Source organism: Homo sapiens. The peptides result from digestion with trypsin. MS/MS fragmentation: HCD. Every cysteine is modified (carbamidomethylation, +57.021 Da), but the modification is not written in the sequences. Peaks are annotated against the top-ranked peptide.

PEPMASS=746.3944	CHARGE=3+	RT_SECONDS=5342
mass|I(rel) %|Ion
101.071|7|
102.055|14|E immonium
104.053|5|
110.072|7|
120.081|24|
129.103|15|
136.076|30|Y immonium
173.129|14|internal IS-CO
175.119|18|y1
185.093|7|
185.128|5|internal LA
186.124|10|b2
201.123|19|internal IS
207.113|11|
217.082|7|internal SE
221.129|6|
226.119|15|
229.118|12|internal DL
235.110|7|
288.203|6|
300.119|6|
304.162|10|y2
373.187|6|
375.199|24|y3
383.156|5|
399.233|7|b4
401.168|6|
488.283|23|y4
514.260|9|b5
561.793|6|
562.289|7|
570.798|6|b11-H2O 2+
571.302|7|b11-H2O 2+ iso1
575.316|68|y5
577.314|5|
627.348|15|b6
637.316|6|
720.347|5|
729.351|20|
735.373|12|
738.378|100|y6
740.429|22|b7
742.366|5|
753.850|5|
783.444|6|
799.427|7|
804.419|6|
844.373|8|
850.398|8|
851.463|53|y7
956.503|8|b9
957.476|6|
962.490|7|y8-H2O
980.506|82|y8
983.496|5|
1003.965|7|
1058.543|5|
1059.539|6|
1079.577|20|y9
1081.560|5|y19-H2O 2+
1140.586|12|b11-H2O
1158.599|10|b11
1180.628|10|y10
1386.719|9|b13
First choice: GKNVDLISETTVELYSLAER [99%]
Molecular formula: C97H161N25O35 | Theoretical neutral mass: 2236.1587 Da | From protein: Protein kinase C theta type (PRKCQ, Q04759) | Taxon: Homo sapiens | Observed mass: 2236.161 Da | Residues the ladder does not order: G1-K2, N3-V4, S8-E9